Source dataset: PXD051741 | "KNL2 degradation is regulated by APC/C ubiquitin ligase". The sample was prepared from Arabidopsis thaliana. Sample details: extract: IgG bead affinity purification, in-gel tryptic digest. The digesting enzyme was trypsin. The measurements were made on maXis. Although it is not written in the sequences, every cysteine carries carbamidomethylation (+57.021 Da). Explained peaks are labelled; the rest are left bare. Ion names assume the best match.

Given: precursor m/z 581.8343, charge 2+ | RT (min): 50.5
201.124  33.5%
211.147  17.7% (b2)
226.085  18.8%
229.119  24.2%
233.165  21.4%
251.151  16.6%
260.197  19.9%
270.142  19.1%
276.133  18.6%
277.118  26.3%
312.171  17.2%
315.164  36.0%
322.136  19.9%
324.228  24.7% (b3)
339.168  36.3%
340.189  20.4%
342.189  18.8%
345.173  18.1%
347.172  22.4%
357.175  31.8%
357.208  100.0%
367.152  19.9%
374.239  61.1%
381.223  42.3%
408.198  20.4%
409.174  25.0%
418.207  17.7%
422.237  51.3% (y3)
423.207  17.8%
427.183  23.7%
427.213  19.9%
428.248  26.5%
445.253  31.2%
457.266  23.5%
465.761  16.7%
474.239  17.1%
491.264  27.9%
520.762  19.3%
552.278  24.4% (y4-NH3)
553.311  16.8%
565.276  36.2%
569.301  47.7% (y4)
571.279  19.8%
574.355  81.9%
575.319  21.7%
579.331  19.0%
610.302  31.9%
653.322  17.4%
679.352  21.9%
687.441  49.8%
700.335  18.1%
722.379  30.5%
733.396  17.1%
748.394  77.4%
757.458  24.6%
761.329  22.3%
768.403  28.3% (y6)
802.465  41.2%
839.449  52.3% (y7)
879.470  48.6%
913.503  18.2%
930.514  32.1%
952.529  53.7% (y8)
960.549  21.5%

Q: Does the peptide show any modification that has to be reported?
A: Nope.

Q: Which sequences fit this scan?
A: PLLAAQFFQK 0.98

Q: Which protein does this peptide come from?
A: Uncharacterized protein (AXX17_At5g32580, A0A178UF82), residues 427 to 436.

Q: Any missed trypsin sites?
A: The peptide contains none.

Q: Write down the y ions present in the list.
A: y3, y4, y6, y7 and y8.

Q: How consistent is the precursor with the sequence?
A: The computed m/z is 581.8346; the error is therefore -0.5 ppm.